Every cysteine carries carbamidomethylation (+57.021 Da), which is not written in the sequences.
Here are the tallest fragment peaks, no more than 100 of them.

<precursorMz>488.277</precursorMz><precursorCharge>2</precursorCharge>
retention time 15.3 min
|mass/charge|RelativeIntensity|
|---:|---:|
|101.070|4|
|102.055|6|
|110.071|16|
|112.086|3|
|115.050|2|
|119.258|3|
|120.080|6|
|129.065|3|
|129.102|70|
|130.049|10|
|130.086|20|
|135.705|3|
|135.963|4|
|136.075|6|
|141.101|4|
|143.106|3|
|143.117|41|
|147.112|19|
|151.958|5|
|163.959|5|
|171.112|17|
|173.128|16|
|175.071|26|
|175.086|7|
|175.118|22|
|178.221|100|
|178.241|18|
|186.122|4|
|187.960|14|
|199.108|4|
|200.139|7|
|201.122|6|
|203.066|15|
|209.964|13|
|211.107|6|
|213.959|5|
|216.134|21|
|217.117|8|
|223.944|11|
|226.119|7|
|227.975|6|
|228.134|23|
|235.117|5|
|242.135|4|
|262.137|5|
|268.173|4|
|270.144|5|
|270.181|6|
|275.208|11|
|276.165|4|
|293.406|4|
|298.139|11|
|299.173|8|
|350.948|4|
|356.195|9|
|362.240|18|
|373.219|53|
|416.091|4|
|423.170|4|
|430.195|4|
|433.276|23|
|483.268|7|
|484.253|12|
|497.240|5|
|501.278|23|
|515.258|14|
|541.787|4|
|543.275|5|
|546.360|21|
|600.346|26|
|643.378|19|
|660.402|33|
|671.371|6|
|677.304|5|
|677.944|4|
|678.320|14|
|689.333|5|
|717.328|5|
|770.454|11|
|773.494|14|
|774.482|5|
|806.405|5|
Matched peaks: y1-H2O at 129.102, y1-NH3 at 130.086, y1 at 147.112, a2 at 175.071, b2 at 203.066, y2 at 275.208, b3-H2O at 298.139, int(NLA) at 299.173, y3 at 362.240, b4 at 430.195, y4 at 433.276, b5 at 543.275, y5 at 546.360, y6-NH3 at 643.378, y6 at 660.402, y7 at 773.494
Match: DSLNLASKK - 0.99
Monoisotopic mass: 974.5397 Da | Intensity explained: 31% | Bonds covered: 7 of 8 | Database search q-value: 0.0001 | Neutral mass: 974.539 Da | Residues the ladder does not order: D1-S2

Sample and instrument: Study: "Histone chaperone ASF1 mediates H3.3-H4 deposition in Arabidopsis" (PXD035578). Sampled organism(s): Arabidopsis thaliana. Proteolysis was carried out with trypsin. Acquired with HCD fragmentation.